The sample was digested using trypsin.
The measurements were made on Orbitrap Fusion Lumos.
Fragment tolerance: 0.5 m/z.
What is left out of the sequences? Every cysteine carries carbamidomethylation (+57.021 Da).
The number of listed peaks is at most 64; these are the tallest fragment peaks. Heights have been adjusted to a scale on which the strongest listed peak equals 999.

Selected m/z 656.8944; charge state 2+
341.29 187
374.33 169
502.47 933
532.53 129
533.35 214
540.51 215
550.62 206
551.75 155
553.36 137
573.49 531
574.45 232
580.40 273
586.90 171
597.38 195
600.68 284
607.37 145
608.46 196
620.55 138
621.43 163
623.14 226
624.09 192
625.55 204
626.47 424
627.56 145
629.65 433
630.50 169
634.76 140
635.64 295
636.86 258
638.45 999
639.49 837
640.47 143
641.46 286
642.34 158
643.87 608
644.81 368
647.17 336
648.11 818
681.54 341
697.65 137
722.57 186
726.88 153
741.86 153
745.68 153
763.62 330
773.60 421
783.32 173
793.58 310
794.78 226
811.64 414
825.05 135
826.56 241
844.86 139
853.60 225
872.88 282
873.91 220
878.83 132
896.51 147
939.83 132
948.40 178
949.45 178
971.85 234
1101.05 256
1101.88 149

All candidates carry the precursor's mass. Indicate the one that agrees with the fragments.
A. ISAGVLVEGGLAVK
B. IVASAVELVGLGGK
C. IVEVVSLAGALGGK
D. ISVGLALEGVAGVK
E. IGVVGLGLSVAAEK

C, that is, IVEVVSLAGALGGK. Matches among the b and y ions: 3 for A, 7 for B, 13 for C, 4 for D and 1 for E.

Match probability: 99%
Fragment ions: 374.33 y4, 502.47 y6, 573.49 y7, 773.60 y9, 971.85 y11, 600.68 y13^2+, 540.51 b5, 627.56 b6, 811.64 b8, 939.83 b10, 722.57 b7-18, 648.11 p-18^2+, 574.45 y7 13C